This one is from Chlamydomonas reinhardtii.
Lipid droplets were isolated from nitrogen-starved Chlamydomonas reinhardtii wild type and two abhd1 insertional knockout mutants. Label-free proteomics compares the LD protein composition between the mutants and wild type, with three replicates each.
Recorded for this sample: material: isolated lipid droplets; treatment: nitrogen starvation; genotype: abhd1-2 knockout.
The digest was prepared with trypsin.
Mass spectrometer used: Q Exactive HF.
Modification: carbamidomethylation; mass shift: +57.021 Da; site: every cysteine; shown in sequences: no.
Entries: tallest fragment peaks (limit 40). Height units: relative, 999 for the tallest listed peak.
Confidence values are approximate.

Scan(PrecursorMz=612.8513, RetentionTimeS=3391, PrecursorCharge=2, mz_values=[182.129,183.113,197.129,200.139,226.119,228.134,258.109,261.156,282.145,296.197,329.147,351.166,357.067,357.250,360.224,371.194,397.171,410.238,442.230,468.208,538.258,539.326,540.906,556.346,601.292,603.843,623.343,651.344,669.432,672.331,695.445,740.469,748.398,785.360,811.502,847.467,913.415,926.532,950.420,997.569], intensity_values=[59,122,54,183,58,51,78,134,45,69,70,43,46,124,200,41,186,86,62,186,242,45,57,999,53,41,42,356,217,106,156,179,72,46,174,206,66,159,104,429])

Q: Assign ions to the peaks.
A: 261.156 (y2 +NK), 360.224 (y3 +V), 556.346 (y5 +PV), 669.432 (y6 +L), 740.469 (y7 +A), 811.502 (y8 +A), 926.532 (y9 +D), 997.569 (y10 +A), 228.134 (b2 +QV), 282.145 (b3-NH3), 397.171 (b4-NH3), 468.208 (b5-NH3), 538.258 (b6-H2O), 651.344 (b7-H2O), 748.398 (b8-H2O), 847.467 (b9-H2O), 200.139 (a2), 603.843 (precursor-H2O^2), 197.129 (int. PV), 258.109 (int. ADA), 296.197 (int. PVV), 329.147 (int. ADAA), 371.194 (int. DAAL), 410.238 (int. PVVN)

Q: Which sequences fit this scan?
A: QVADAALPVVNK
Confidence in the match: secure, 99%
Runners-up: none

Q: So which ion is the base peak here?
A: That peak, m/z 556.346, is y5: the last 5 residues (PVVNK), charge 1+.